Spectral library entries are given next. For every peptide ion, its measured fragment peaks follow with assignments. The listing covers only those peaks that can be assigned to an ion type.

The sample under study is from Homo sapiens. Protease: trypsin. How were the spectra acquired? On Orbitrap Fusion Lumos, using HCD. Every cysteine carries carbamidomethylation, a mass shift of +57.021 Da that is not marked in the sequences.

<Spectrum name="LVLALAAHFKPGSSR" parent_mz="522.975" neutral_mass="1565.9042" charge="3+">
<productMz>175.118 185.164 213.159 458.238 503.260 585.821 621.340 621.843 677.882 678.384 778.417 915.467</productMz>
<relInt>80 84 41 29 31 29 36 39 69 100 25 25</relInt>
<annotation>"y1+" "a2+" "b2+" "y8++" "y5+" "y11++" "y12++" "y12++ M+1" "y13++" "y13++ M+1" "y7+" "y8+"</annotation>
</Spectrum>
Confidence: 0.99

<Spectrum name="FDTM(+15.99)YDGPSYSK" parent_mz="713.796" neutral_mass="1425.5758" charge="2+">
<productMz>129.102 136.076 147.113 234.145 235.108 263.103 364.153 493.177 581.290 638.317 753.344 916.408</productMz>
<relInt>77 34 36 51 43 45 20 17 16 92 51 100</relInt>
<annotation>"y1-H2O+" "Y immonium" "y1+" "y2+" "a2+" "b2+" "b3+" "b4-H2O+" "y5+" "y6+" "y7+" "y8+"</annotation>
</Spectrum>
Confidence: 0.99

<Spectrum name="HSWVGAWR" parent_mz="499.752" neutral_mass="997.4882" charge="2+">
<productMz>110.071 158.093 159.092 175.119 197.104 225.099 344.177 411.177 489.259 490.748 588.330 774.408 843.428 861.439</productMz>
<relInt>100 5 7 32 12 47 6 6 21 48 35 65 6 96</relInt>
<annotation>"H immonium" "y1-NH3+" "W immonium" "y1+" "a2+" "b2+" "y2-NH3+" "b3+" "y4+" "parent-H2O++" "y5+" "y6+" "y7-H2O+" "y7+"</annotation>
</Spectrum>
Confidence: 0.99